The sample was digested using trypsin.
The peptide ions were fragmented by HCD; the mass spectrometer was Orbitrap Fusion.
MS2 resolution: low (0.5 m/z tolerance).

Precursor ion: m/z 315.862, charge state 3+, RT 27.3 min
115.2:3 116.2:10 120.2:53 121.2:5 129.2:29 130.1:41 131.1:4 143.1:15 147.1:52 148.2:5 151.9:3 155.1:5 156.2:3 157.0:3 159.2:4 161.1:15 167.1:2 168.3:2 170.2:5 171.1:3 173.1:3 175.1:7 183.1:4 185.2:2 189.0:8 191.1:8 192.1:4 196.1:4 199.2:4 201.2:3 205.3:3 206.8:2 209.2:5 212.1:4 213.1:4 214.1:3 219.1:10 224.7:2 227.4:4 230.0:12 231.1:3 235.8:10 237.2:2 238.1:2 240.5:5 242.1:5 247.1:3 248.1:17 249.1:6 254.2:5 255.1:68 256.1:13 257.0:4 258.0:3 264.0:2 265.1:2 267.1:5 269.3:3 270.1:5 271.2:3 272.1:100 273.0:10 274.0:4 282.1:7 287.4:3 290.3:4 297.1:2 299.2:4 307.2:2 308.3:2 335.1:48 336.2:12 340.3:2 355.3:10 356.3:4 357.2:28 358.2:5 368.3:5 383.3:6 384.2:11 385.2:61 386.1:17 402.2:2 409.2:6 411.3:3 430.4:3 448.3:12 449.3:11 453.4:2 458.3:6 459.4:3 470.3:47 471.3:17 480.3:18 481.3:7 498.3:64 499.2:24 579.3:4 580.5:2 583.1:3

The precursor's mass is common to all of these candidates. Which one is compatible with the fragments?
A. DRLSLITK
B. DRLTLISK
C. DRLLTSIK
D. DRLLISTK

The answer is D. b and y ions that find a matching peak: 5 for A, 5 for B, 7 for C and 9 for D.

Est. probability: 0.99
Fragment matches:
y1 147.1
y2 248.1
b2-NH3 255.1
b2 272.1
y3 335.1
a3 357.2
b3 385.2
b3+i 386.1
y4 448.3
b4-H2O 480.3
b4-H2O+i 481.3
b4 498.3
b4+i 499.2